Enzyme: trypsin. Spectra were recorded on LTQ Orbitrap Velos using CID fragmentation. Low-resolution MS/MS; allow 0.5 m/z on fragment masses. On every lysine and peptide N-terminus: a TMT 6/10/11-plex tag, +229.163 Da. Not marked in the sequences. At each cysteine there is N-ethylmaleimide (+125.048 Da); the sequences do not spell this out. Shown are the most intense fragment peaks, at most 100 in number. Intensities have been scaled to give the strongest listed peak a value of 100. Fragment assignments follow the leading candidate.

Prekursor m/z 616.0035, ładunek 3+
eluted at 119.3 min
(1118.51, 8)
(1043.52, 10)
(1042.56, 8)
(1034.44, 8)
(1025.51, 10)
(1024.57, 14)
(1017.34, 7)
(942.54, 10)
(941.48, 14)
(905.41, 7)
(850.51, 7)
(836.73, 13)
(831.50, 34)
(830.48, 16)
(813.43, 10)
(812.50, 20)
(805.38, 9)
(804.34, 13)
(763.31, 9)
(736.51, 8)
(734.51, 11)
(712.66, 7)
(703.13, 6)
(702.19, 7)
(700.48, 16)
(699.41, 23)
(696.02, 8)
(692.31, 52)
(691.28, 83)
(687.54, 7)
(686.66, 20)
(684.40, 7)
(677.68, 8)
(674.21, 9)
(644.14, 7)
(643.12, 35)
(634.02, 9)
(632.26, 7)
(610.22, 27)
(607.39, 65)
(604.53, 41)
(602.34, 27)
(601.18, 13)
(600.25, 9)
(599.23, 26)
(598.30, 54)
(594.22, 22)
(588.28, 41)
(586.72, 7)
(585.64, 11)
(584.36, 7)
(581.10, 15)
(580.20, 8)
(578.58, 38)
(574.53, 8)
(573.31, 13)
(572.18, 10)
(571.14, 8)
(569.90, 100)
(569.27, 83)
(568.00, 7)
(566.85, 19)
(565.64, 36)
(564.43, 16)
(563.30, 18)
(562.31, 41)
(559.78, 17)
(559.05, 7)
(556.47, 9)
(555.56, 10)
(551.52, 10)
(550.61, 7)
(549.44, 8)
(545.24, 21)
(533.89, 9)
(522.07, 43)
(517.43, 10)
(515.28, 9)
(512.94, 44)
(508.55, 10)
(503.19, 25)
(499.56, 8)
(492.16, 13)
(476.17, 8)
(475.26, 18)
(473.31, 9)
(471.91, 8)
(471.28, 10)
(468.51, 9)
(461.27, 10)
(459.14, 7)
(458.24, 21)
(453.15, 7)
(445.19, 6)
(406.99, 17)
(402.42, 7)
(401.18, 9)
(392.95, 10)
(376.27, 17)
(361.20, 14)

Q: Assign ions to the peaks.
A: 569.27 b8-H2O²⁺, 691.28 y5, 512.94 b7-H2O²⁺, 522.07 b7²⁺, 562.31 y4, 578.58 b8²⁺, 643.12 b9²⁺, 610.22 parent-H2O³⁺, 699.41 b4, 545.24 y4-NH3, 686.66 b10²⁺, 812.50 b5, 563.30 y4 13C, 475.26 y3, 361.20 y2, 941.48 b6, 836.73 b12²⁺, 804.34 y6, 471.28 b6²⁺, 813.43 b5 13C, 942.54 b6 13C, 1034.44 y8, 1042.56 b7, 696.02 y11²⁺, 476.17 y3 13C, 905.41 y7, 453.15 y7²⁺, 584.36 b3

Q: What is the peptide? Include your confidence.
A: IIQDIETIESNWR
Match confidence: secure
Lower-ranked matches: -

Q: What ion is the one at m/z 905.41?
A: The peak at m/z 905.41 belongs to y7, i.e. the last 7 residues (TIESNWR), charge 1+.